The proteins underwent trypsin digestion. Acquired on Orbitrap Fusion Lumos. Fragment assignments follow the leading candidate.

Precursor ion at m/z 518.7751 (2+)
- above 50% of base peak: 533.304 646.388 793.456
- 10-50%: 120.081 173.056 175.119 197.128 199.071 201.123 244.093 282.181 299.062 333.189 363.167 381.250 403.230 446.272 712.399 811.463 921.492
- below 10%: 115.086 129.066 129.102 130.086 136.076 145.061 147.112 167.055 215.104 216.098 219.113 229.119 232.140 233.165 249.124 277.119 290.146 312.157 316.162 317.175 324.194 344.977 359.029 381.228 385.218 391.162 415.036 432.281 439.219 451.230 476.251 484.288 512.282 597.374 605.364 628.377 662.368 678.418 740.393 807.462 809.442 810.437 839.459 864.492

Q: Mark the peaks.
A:
* 175.119 = y1+
* 232.140 = y2+
* 333.189 = y3+
* 446.272 = y4+
* 533.304 = y5+
* 646.388 = y6+
* 793.456 = y7+
* 864.492 = y8+
* 173.056 = b2+
* 244.093 = b3+
* 391.162 = b4+
* 316.162 = y3-NH3+
* 628.377 = y6-H2O+
* 145.061 = a2+
* 216.098 = a3+
* 363.167 = a4+
* 129.066 = internal GA
* 201.123 = internal LS
* 219.113 = internal AF
* 120.081 = imm. F

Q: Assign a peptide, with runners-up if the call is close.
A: N(deam)GAFLSLTGR
Posterior probability: 0.98